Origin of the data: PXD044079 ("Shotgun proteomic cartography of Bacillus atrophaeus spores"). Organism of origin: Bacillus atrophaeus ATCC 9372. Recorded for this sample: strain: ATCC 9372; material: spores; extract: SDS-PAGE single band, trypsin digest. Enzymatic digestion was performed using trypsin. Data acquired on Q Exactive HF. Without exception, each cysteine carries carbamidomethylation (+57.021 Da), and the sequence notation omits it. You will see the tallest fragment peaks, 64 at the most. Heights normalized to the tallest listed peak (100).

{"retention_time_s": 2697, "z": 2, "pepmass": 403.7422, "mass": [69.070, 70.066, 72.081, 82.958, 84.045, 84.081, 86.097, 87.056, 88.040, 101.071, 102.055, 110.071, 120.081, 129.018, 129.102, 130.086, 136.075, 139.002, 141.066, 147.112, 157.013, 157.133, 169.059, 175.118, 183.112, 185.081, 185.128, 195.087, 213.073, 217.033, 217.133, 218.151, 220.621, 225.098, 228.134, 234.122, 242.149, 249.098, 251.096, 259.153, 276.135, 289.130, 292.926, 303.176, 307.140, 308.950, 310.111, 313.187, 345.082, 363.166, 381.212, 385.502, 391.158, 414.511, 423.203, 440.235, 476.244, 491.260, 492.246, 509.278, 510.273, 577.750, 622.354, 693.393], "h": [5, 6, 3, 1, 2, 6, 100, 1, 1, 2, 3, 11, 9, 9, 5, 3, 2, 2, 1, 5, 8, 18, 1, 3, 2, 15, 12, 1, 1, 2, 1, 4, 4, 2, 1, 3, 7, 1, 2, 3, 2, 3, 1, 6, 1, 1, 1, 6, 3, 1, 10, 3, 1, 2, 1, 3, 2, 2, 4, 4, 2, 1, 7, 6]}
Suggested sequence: IAIQYAK
Probability: 99%
Runners-up: -
Molecular formula: C38H63N9O10; Error: +0.1 ppm; Cleavages seen: 5 of 6; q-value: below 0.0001
Marked peaks: 84.045 = imm Q-NH3, 84.081 = imm K-NH3, 86.097 = imm L/I, 101.071 = imm Q, 129.102 = y1-H2O, 130.086 = y1-NH3, 136.075 = imm Y, 147.112 = y1, 157.133 = a2, 185.128 = b2, 218.151 = y2, 242.149 = int IQ, 313.187 = int AIQ, 363.166 = int QYA, 381.212 = y3, 491.260 = y4-H2O, 492.246 = y4-NH3, 622.354 = y5, 693.393 = y6